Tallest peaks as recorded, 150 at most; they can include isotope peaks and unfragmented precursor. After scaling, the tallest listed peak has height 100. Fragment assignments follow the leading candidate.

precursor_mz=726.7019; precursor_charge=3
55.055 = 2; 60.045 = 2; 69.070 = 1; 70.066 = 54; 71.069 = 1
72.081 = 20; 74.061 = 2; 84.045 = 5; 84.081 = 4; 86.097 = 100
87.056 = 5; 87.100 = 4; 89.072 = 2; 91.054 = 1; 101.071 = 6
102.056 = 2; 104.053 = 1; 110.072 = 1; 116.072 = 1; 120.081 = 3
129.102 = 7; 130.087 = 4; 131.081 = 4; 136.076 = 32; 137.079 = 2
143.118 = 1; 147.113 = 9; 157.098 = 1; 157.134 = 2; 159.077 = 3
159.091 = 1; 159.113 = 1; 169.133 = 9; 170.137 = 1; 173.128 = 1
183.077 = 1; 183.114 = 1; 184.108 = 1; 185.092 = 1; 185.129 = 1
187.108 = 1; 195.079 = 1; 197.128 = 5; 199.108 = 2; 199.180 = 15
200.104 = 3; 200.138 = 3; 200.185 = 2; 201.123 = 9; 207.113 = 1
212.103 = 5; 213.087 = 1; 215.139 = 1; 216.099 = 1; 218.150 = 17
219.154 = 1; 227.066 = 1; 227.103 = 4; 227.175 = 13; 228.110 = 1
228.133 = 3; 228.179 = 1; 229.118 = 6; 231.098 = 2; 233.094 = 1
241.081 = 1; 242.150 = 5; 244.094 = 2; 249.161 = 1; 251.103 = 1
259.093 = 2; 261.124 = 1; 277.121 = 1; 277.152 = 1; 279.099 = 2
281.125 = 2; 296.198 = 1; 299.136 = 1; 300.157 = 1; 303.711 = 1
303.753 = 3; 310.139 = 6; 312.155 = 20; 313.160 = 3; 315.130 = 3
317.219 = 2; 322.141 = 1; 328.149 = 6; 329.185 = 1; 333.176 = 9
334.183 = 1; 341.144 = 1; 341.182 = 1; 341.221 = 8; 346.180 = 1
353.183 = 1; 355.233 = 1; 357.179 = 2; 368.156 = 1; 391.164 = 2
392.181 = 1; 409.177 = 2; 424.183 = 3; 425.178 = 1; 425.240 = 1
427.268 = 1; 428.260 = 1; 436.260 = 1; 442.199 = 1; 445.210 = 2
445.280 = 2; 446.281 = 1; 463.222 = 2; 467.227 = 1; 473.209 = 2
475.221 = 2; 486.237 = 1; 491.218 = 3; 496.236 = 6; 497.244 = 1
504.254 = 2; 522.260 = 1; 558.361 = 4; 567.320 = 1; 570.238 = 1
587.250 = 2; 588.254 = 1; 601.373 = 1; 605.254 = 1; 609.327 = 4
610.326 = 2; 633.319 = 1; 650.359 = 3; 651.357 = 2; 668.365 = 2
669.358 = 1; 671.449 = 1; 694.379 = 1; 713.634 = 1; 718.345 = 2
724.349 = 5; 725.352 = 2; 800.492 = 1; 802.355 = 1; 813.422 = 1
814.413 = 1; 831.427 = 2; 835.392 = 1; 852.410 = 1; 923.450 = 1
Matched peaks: 147.113 y1 +K, 74.061 y1(2+), 218.150 y2 +A, 333.176 y3 +D, 496.236 y4 +Y, 609.327 y5 +L, 724.349 y6 +D, 852.410 y7 +Q, 923.450 y8 +A, 227.175 b2 +IL, 341.221 b3 +N, 567.320 b5 +PE, 668.365 b6 +T, 831.427 b7 +Y, 129.102 y1-18, 130.087 y1-17, 200.138 y2-18, 201.123 y2-17, 835.392 y7-17, 650.359 b6-18, 813.422 b7-18, 814.413 b7-17, 199.180 a2, 157.134 internal-LA-28, 169.133 internal-PV-28, 184.108 internal-NP-28, 185.129 internal-LA, 197.128 internal-PV, 199.108 internal-PE-28, 200.104 internal-AQ, 212.103 internal-NP, 213.087 internal-ET-18, 216.099 internal-QD-28, 227.103 internal-PE, 228.133 internal-LN, 229.118 internal-DL, 231.098 internal-ET, 244.094 internal-QD, 251.103 internal-YD-28, 261.124 internal-YP, 279.099 internal-YD, 300.157 internal-DLA, 310.139 internal-PET-18, 312.155 internal-PVD, 315.130 internal-AQD, 328.149 internal-PET, 341.144 internal-NPE, 357.179 internal-QDL, 392.181 internal-DLY, 425.240 internal-PVDL, 463.222 internal-LYDA, 475.221 internal-YPVD, 491.218 internal-PETY, 70.066 P immonium, 72.081 V immonium, 84.045 E-18 immonium, 84.081 K-17 immonium, 86.097 L/I immonium, 87.056 N immonium, 101.071 Q immonium, 102.056 E immonium, 136.076 Y immonium, 71.069 P immonium+i, 87.100 L/I immonium+i, 137.079 Y immonium+i, 170.137 internal-PV-28+i, 200.185 a2+i, 219.154 y2+i, 228.179 b2+i, 313.160 internal-PVD+i, 334.183 y3+i, 497.244 y4+i, 610.326 y5+i, 651.357 b6-18+i, 725.352 y6+i
Peptide candidates: {"ILNPETYPVDLAQDLYDAK": 0.99}
Modified residues: none
Error: -2.5 ppm
Matched intensity: 81%
Bond coverage: 13 of 18
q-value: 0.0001
Neutral mass: 2177.084 Da
Order not fixed by the main ion series: P4-E5, P8-L11

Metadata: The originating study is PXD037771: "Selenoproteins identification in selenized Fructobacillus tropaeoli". The biological source of the sample is Fructobacillus tropaeoli. Experimental condition: strain: CRL 2034; material: cell-free extract; medium: MRSf; time: 24 h growth; extract: size-exclusion chromatography selenium peak fraction, trypsin digest. The proteins were cleaved with trypsin. Setup: Q Exactive HF, HCD.